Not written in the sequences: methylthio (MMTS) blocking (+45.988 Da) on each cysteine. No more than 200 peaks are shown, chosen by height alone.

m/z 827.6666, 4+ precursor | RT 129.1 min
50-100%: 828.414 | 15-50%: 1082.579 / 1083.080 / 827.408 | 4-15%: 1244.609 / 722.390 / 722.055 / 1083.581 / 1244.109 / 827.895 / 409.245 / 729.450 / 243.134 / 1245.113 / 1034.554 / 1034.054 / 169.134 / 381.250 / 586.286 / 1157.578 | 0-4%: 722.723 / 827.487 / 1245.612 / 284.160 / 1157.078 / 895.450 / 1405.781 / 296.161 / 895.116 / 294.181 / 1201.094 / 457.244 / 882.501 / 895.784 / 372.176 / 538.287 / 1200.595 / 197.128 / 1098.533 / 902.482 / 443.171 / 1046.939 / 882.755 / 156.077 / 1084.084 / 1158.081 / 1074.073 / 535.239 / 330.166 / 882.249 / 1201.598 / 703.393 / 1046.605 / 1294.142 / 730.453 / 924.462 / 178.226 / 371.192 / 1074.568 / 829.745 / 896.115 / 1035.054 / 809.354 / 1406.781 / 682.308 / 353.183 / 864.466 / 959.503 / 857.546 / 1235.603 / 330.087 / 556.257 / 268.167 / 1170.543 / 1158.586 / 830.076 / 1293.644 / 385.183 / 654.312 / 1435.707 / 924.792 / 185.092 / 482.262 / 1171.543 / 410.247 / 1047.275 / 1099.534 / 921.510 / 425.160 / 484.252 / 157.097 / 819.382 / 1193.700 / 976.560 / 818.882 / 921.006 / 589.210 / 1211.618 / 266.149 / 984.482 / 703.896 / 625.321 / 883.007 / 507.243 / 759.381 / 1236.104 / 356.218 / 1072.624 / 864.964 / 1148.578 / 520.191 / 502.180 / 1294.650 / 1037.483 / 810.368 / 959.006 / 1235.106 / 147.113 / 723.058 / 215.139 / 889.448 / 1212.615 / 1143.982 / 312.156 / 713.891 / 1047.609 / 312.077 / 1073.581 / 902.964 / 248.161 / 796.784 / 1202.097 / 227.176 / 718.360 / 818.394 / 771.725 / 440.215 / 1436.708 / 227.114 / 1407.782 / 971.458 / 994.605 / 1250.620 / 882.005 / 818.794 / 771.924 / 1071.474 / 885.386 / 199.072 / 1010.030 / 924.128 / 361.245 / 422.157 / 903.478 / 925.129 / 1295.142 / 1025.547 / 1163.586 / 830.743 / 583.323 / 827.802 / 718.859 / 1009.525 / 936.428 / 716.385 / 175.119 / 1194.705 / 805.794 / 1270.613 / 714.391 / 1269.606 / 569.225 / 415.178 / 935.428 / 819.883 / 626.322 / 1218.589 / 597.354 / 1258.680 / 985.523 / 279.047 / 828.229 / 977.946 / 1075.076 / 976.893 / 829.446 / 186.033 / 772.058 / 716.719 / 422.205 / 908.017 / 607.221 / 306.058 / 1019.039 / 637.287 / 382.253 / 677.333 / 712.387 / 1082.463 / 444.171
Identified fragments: 147.113: y1, 157.097: SP-CO internal, 169.134: PV-CO internal, 185.092: SP internal, 197.128: PV internal, 215.139: TI internal, 227.176: IL internal, 243.134: LE internal, 248.161: y2, 266.149: SPV-H2O internal, 268.167: a3, 284.160: SPV internal, 296.161: b3, 312.156: LES-H2O internal, 330.166: LES internal, 356.218: ILE internal, 361.245: y3, 371.192: SPVS internal, 381.250: a4, 382.253: a4 13C, 409.245: b4, 410.247: b4 13C, 520.191: PVSSC internal, 538.287: b5, 597.354: y11++, 625.321: b6, 626.322: b6 13C, 677.333: PDAQHK internal, 703.393: y13++, 703.896: y13++ 13C, 722.055: y20+++, 722.390: y20+++ 13C, 722.723: y20+++ 13C2, 723.058: y20+++ 13C3, 729.450: y7, 730.453: y7 13C, 771.725: y21+++, 771.924: y14++, 772.058: y21+++ 13C, 829.745: y23+++, 830.076: y23+++ 13C, 857.546: y8, 864.466: y16++, 864.964: y16++ 13C, 895.116: y25+++, 895.450: y25+++ 13C, 895.784: y25+++ 13C2, 896.115: y25+++ 13C3, 921.006: y17++, 921.510: y17++ 13C, 924.128: y26+++, 924.462: y26+++ 13C, 924.792: y26+++ 13C2, 925.129: y26+++ 13C3, 985.523: y18++, 994.605: y9, 1025.547: y19-NH3++, 1034.054: y19++, 1034.554: y19++ 13C, 1035.054: y19++ 13C2, 1073.581: y20-H2O++, 1074.073: y20-NH3++, 1074.568: y20-NH3++ 13C, 1075.076: y20-NH3++ 13C2, 1082.579: y20++, 1083.080: y20++ 13C, 1083.581: y20++ 13C2, 1084.084: y20++ 13C3, 1157.078: y21++, 1157.578: y21++ 13C, 1158.081: y21++ 13C2, 1158.586: y21++ 13C3, 1193.700: y11, 1194.705: y11 13C, 1200.595: y22++, 1201.094: y22++ 13C, 1201.598: y22++ 13C2, 1202.097: y22++ 13C3, 1235.106: y23-H2O++, 1235.603: y23-H2O++ 13C, 1236.104: y23-H2O++ 13C2, 1244.109: y23++, 1244.609: y23++ 13C, 1245.113: y23++ 13C2, 1245.612: y23++ 13C3, 1293.644: y24++, 1294.142: y24++ 13C, 1294.650: y24++ 13C2, 1295.142: y24++ 13C3, 1405.781: y13, 1406.781: y13 13C, 1407.782: y13 13C2
What it could be: {"[Gln->pyro-Glu]-QAILESPVSSCPPELANHPDAQHKPGTILTK": "almost certain, 99%"}
PTMs: cyclisation to pyroglutamate on the N-terminus | Monoisotopic mass: 3306.6377 Da | Mass error: -0.1 ppm | Backbone bonds with an ion: 22 of 30 | Protein: Probable ATP-dependent RNA helicase DDX23 (Ddx23, D3Z0M9) | Protein positions: 780-810 | Protein's organism: Mus musculus | Precursor neutral mass: 3306.637 Da | Stretches of unproven order: Q1-I3, A16-N17, P19-D20, A21-Q22, P25-I28

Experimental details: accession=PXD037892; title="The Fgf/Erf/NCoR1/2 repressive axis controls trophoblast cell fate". organism=Mus musculus. Conditions of this sample: strain: TSGFP trophoblast stem cell line; material: trophoblast stem cells; genotype: Tbl1x-3xFlag overexpression; treatment: PD0325901; dose: 3 µM; extract: anti-FLAG co-immunoprecipitation of nuclear extract, on-bead digest; method: Orbitrap Fusion Lumos. Cleaved with trypsin. Fragmentation type: HCD.